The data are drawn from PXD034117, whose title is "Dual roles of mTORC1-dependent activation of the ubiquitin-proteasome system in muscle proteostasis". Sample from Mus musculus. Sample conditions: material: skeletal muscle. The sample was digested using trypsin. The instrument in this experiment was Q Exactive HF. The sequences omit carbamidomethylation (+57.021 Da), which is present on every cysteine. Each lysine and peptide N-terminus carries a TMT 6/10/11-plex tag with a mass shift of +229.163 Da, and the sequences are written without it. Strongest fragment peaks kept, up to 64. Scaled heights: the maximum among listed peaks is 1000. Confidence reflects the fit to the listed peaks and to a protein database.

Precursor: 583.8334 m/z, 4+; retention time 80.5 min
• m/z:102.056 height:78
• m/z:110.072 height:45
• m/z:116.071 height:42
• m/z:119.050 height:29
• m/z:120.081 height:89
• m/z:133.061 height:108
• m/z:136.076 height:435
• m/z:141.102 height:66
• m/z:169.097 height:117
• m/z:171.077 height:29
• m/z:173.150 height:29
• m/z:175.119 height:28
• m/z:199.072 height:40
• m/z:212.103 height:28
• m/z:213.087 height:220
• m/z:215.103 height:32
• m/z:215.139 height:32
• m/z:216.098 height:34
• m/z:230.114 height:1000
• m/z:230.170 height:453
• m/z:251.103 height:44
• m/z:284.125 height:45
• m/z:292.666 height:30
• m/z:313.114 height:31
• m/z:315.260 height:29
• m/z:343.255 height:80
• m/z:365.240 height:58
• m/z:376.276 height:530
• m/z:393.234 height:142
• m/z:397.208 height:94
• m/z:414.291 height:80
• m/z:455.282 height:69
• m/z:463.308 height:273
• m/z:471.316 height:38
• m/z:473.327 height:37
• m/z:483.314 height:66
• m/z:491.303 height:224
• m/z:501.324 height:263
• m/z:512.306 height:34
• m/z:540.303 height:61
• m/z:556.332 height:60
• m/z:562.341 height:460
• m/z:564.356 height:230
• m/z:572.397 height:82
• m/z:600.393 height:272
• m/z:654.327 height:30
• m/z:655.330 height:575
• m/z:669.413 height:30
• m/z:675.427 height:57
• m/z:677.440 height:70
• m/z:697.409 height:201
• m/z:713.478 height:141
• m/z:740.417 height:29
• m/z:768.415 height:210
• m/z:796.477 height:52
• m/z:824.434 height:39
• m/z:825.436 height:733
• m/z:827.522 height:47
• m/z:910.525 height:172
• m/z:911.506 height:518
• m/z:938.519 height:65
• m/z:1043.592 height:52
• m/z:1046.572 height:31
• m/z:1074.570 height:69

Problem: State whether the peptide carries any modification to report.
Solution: No modifications to list.

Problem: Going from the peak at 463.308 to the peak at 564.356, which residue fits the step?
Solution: For a gap of 101.048, the match is threonine (T), with residue mass 101.048.

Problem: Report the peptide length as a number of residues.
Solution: Peptide length = 18 residues.

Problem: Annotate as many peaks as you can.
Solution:
imm. E: 102.056
whole tag: 230.170
int DPA: 284.125
a1: 315.260
b1: 343.255
y1: 376.276
int DPAL: 397.208
b2: 414.291
y2: 463.308
a3: 473.327
b3-H2O: 483.314
b3: 501.324
y3: 564.356
a4: 572.397
b4: 600.393
y4: 677.440
b5: 713.478
b6: 827.522
b8: 1043.592

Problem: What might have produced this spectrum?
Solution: LASVLNTDPALDSELTSK (99%)

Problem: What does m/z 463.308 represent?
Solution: The ion observed at m/z 463.308 is y2. It represents the last 2 residues (SK), charge 1+.

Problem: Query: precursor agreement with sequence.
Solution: The computed m/z is 583.8308; the error is therefore +4.5 ppm.

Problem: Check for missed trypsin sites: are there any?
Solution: There are none.